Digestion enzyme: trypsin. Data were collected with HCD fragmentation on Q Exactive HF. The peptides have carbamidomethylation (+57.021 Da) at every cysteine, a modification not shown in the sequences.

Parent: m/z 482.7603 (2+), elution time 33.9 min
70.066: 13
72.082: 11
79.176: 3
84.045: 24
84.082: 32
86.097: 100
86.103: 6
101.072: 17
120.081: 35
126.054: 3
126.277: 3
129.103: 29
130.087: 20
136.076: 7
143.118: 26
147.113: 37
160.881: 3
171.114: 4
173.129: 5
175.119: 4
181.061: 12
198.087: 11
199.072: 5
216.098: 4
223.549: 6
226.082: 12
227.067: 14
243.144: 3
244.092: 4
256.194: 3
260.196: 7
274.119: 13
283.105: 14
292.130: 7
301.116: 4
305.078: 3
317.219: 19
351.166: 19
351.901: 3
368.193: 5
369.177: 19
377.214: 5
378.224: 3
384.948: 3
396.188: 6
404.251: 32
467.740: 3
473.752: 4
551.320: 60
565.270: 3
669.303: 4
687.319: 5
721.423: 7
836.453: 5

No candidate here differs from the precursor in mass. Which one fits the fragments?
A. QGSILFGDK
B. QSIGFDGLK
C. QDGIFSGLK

(C)

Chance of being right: 0.99
Annotated peaks: y1 (147.11) | y2 (260.20) | y3 (317.22) | y4 (404.25) | y5 (551.32) | y7 (721.42) | y8 (836.45) | b2 (244.09) | b3 (301.12) | y1-H2O (129.10) | y1-NH3 (130.09) | b2-H2O (226.08) | b2-NH3 (227.07) | b3-H2O (283.11) | b4-H2O (396.19) | b7-H2O (687.32) | a1 (101.07) | a2 (216.10) | parent-H2O++ (473.75) | int(GI-CO) (143.12) | int(GI) (171.11) | int(FSG-H2O) (274.12) | int(FSG) (292.13) | imm Q-NH3 (84.05) | imm K-NH3 (84.08) | imm L/I (86.10) | imm F (120.08)